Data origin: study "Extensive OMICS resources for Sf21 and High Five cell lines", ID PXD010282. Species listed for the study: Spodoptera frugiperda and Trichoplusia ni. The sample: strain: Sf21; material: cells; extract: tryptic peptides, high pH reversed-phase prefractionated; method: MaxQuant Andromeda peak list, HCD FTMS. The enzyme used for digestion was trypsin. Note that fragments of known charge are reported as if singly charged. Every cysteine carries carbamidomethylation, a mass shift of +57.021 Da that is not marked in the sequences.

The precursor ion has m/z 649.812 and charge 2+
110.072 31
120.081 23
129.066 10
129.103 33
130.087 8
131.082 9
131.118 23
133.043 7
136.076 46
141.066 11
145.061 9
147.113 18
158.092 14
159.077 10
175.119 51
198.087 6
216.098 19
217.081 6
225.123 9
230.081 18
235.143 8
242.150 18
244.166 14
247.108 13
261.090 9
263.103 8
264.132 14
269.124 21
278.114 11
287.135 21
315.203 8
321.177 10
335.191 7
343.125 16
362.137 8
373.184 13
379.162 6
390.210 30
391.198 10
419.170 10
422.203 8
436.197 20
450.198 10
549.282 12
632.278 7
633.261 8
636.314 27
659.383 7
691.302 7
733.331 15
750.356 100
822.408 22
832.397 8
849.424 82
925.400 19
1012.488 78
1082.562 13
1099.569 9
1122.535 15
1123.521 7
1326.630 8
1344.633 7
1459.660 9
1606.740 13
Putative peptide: ASQYVNSLCTR, confident, 99%
PTMs: only the fixed ones; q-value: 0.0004; Observed mass: 1297.609 Da; Order not fixed by the main ion series: A1-S2, V5-N6, C9-T10
What each peak is: [(175.119, "y1"), (436.197, "y3"), (549.282, "y4"), (636.314, "y5"), (849.424, "y7"), (1012.488, "y8"), (159.077, "b2"), (287.135, "b3"), (450.198, "b4"), (158.092, "y1-NH3"), (419.170, "y3-NH3"), (733.331, "y6-NH3"), (832.397, "y7-NH3"), (1122.535, "y9-H2O"), (1123.521, "y9-NH3"), (141.066, "b2-H2O"), (269.124, "b3-H2O"), (131.082, "a2"), (422.203, "a4"), (198.087, "int SQ-H2O"), (216.098, "int SQ"), (379.162, "int SQY"), (391.198, "int QYV"), (133.043, "Imm-C(cam)"), (136.076, "Imm-Y")]